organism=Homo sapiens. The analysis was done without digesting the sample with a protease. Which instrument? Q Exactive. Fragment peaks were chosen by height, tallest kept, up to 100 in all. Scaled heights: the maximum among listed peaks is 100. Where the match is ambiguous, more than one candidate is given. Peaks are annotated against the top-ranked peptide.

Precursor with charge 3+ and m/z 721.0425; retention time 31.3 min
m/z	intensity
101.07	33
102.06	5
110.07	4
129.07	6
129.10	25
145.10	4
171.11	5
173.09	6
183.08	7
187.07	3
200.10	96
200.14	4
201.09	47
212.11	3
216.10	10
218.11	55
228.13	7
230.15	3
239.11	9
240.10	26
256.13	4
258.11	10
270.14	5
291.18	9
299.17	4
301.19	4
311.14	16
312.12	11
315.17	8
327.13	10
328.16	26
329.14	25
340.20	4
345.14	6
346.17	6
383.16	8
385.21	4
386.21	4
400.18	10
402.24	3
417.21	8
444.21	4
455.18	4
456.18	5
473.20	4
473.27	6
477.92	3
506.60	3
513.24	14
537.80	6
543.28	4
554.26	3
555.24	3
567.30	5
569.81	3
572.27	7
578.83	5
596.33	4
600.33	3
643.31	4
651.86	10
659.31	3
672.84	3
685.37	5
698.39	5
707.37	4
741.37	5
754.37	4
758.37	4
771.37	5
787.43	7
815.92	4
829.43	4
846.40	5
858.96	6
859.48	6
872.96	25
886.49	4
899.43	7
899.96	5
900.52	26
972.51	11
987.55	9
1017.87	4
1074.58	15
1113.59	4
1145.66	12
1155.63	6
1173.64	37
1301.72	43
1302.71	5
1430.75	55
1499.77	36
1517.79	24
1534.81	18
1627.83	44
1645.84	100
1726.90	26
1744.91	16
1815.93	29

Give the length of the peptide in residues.
21 amino acid residues.

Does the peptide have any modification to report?
No, none.

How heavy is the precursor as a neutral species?
2160.106 Da, i.e. (m/z − 1.00728) × 3.

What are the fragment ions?
218.11,y2 +QA
346.17,y3 +Q
417.21,y4 +A
173.09,b2 +AT
301.19,b3 +K
402.24,b4 +T
473.27,b5 +A
787.43,b8 +KDA
900.52,b9 +L
987.55,b10 +S
1074.58,b11 +S
537.80,b11++
1173.64,b12 +V
1301.72,b13 +Q
1430.75,b14 +E
1517.79,b15 +S
1645.84,b16 +Q
1744.91,b17 +V
872.96,b17++
1815.93,b18 +A
972.51,b19++ +Q
200.10,y2-H2O
201.09,y2-NH3
328.16,y3-H2O
329.14,y3-NH3
400.18,y4-NH3
385.21,b4-NH3
228.13,b5-H2O++
698.39,b7-H2O
1155.63,b12-H2O
707.37,b14-NH3++
1499.77,b15-H2O
1627.83,b16-H2O
1726.90,b17-H2O
899.96,b18-NH3++
145.10,a2
1145.66,a12
171.11,int VA
187.07,int DA
200.14,int AK
216.10,int SQ
230.15,int TK
240.10,int QE-H2O
258.11,int QE
299.17,int QVA
315.17,int AKD
327.13,int QES-H2O
345.14,int QES
386.21,int AKDA
473.20,int QESQ
102.06,imm E

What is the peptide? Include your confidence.
ATKTAKDALSSVQESQVAQQA
Confidence: 0.99

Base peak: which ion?
For m/z 1645.84, the assignment is b16: the first 16 residues (ATKTAKDALSSVQESQ), charge 1+.

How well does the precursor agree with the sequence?
That is an error of +1.6 ppm, since the calculated m/z is 721.0414.

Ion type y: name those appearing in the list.
y2, y3 and y4.